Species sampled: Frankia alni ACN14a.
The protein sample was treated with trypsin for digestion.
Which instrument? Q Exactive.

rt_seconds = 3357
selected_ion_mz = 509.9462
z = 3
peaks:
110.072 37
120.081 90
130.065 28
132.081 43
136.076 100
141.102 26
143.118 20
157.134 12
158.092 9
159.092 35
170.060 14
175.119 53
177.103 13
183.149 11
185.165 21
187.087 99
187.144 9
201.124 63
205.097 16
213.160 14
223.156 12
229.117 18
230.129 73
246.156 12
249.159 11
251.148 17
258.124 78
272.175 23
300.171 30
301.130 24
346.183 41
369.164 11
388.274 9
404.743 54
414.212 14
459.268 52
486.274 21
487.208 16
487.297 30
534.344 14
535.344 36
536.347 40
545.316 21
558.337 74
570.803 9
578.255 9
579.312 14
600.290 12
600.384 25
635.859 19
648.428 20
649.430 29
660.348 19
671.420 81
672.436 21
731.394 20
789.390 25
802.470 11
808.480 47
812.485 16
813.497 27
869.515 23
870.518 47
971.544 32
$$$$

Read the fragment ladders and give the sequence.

Precursor m/z = 509.9462, charge = 3+, neutral mass = 1526.817 Da.

y ions in order from the C-terminus, measured from water plus a proton (19.018):
y1 175.119: +156.101 = R
y ion 346.183: +171.064 = a gap consistent with G + N
y ion 459.268: +113.085 = L/I
y ion 558.337: +99.069 = V
y ion 671.420: +113.083 = L/I
y ion 808.480: +137.060 = H
y ion 971.544: +163.064 = Y
From the final y ion to the full peptide (MH+): 556.28 = unidentified residues

Combined: <gap 556.28>YHLVL<gap 171.064>R. These steps give only the mass of each gap. Any L could be I.

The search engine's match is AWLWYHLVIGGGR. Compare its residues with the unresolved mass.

AWLW weighs 556.280, for the gap of 556.28.
GGG weighs 171.064, for the gap of 171.064.
Peptide mass: 1526.815 Da (calculated).

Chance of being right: 0.99
Ion assignments: H immonium = 110.072; Y immonium = 136.076; y1-17 = 158.092; W immonium = 159.092; y1 = 175.119; internal LV-28 = 185.165; internal LV = 213.160; a2 = 230.129; b2 = 258.124; internal WL-28 = 272.175; internal WL = 300.171; internal YH = 301.130; y4 = 346.183; y8^2+ = 404.743; internal YHL = 414.212; y5 = 459.268; y9^2+ = 486.274; internal WYH = 487.208; y6 = 558.337; y10-17^2+ = 570.803; y10^2+ = 579.312; internal LWYH = 600.290; y11^2+ = 635.859; y7 = 671.420; y8 = 808.480; y9 = 971.544